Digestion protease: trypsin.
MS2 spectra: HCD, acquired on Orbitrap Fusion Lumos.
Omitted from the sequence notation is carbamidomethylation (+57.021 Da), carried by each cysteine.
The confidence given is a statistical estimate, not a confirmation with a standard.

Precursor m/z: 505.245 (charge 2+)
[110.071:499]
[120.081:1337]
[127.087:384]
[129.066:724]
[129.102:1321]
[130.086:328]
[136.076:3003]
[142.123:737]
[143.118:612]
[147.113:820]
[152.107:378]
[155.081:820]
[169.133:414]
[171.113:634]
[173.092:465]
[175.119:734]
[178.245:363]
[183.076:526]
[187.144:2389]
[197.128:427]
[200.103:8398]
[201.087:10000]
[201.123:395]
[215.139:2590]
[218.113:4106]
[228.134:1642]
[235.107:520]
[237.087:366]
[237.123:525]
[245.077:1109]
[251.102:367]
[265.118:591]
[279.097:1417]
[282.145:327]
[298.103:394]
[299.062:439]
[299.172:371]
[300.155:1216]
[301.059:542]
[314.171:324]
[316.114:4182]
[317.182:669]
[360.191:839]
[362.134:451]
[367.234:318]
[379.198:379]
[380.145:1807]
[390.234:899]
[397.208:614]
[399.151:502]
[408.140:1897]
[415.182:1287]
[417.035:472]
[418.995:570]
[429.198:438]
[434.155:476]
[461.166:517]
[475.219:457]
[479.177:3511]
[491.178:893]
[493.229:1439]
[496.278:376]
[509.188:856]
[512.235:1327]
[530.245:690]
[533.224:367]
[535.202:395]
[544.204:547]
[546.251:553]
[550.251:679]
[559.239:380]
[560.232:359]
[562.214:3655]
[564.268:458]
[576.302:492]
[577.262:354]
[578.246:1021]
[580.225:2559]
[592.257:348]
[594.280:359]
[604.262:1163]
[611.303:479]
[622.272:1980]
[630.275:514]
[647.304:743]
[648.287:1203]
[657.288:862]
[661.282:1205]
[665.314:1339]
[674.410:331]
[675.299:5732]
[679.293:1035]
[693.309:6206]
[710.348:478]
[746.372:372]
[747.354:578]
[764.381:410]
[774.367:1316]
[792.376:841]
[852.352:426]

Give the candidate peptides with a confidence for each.
LTYDEAVQA (0.99)

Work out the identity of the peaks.
136.076 is immonium Y; 187.144 is a2+; 197.128 is b2-H2O+; 200.103 is y2-H2O+; 201.087 is y2-NH3+; 215.139 is b2+; 218.113 is y2+; 298.103 is internal-DEA-H2O; 299.172 is y3-H2O+; 300.155 is y3-NH3+; 316.114 is internal-DEA; 317.182 is y3+; 360.191 is b3-H2O+; 362.134 is internal-TYD-H2O; 380.145 is internal-TYD; 408.140 is internal-YDE; 415.182 is internal-DEAV; 475.219 is b4-H2O+; 479.177 is internal-YDEA; 493.229 is b4+; 509.188 is internal-TYDE; 594.280 is a5+; 604.262 is b5-H2O+; 622.272 is b5+; 665.314 is a6+; 675.299 is b6-H2O+; 693.309 is b6+; 764.381 is a7+; 774.367 is b7-H2O+; 792.376 is b7+